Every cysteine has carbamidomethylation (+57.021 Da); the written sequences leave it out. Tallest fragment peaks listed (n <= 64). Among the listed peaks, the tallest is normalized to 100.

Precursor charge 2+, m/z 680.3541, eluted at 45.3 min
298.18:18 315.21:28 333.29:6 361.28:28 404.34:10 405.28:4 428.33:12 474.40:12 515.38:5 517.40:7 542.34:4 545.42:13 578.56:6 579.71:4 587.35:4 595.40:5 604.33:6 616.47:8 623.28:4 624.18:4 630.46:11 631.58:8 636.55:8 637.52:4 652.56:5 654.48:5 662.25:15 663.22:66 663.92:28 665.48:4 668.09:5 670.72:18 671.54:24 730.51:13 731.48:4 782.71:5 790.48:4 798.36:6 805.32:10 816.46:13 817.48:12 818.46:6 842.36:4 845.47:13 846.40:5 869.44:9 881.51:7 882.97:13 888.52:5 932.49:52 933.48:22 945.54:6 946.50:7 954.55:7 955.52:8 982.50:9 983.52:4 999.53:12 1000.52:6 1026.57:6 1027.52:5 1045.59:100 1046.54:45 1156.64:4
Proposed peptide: WQLSDNAAISVR
P(correct): 0.99
Molecular formula: C59H94N18O19
Intensity explained: 58%
From protein: SAP domain-containing protein (CHLRE_13g607500v5, A0A2K3D1K3)
Precursor neutral mass: 1358.694 Da
Order taken from the database: S10-R12
Marked peaks: 1045.59 is y(10) | 932.49 is y(9) | 1046.54 is y(10) M+1 | 361.28 is y(3) | 315.21 is b(2) | 671.54 is precursor-18^2+ | 933.48 is y(9) M+1 | 298.18 is b(2)-17 | 545.42 is y(5) | 730.51 is y(7) | 845.47 is y(8) | 428.33 is b(3) | 474.40 is y(4) | 999.53 is b(9) | 630.46 is b(5) | 982.50 is b(9)-17 | 869.44 is b(8)-17 | 616.47 is y(6) | 798.36 is b(7)-17 | 1000.52 is b(9) M+1 | 515.38 is b(4) | 846.40 is y(8) M+1 | 587.35 is y(11)^2+ | 731.48 is y(7) M+1 | 983.52 is b(9)-17 M+1 | 1156.64 is y(11)-17

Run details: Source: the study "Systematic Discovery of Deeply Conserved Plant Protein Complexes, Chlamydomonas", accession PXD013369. Derived from Chlamydomonas reinhardtii. Sample conditions: run type: fraction series; material: whole cells; fraction: 50. Proteins were subjected to digestion with trypsin. Which fragmentation method? CID. The fragment scans are low resolution (about ±0.5 m/z).